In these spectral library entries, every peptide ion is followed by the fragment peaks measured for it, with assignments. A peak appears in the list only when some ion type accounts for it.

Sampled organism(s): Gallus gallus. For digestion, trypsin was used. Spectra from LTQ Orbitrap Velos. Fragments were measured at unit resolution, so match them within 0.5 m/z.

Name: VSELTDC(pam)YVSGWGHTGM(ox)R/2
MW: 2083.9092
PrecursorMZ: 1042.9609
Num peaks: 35
480.16 81 y(4)+
617.22 57 y(5)+
645.44 60 b(6)+
674.35 304 y(6)+
721.04 90 y(12)++
778.50 109 y(13)++
828.93 126 y(14)++
860.38 123 y(7)+
876.42 66 y(15)-H2O++
885.38 84 y(15)++
917.42 459 y(8)+
918.32 192 y(8)+ 13C
950.03 69 y(16)++
964.45 65 b(8)-H2O+
982.49 82 b(8)+
983.52 60 b(8)+ 13C
986.52 172 y(9)-H2O+
993.29 179 y(17)++
1004.41 999 y(9)+
1005.46 236 y(9)+ 13C
1063.47 88 b(9)-H2O+
1103.58 285 y(10)+
1104.54 66 y(10)+ 13C
1266.57 201 y(11)+
1267.55 90 y(11)+ 13C
1411.59 76 b(12)+
1440.52 337 y(12)+
1441.61 188 y(12)+ 13C
1555.60 163 y(13)+
1556.66 96 y(13)+ 13C
1605.72 74 b(14)+
1606.72 57 b(14)+ 13C
1656.78 128 y(14)+
1657.67 64 y(14)+ 13C
1706.81 102 b(15)+
Estimated probability: 90%